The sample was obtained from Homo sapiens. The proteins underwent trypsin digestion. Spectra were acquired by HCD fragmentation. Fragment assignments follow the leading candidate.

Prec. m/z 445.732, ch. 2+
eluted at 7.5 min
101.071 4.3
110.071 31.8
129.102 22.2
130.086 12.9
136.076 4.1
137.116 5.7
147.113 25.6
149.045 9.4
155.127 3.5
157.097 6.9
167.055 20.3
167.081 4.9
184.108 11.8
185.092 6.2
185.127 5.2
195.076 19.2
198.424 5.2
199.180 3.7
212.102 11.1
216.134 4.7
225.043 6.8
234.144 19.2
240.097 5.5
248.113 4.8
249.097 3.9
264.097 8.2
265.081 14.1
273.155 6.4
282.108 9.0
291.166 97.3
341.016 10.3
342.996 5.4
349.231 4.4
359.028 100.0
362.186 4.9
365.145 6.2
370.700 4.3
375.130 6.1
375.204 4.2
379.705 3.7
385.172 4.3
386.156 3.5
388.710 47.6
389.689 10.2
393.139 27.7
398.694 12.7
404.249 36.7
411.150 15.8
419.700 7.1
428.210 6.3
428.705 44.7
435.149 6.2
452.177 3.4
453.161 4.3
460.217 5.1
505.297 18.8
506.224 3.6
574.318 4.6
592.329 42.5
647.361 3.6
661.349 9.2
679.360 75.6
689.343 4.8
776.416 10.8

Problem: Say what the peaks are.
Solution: y1 +K at 147.113 | y2 +S at 234.144 | y3 +G at 291.166 | y4 +L at 404.249 | y5 +T at 505.297 | y6 +S at 592.329 | y7 +S at 679.360 | y8 +P at 776.416 | y8++ at 388.710 | b2 +NP at 212.102 | y1-H2O at 129.102 | y1-NH3 at 130.086 | y2-H2O at 216.134 | y3-H2O at 273.155 | y6-H2O at 574.318 | y7-H2O at 661.349 | y8-H2O++ at 379.705 | b2-NH3 at 195.076 | b3-NH3 at 282.108 | a2 at 184.108 | internal-PS-CO at 157.097 | internal-PS-H2O at 167.081 | internal-PS at 185.092

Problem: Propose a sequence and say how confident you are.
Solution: NPSSTLGSK (confidence 99%)

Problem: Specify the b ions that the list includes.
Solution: b2.

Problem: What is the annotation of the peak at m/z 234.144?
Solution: mz=234.144; ion=y2; description=the last 2 residues (SK), charge 1+

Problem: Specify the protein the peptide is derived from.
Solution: DCN1-like protein 3 (DCUN1D3, Q8IWE4), residues 10 to 18.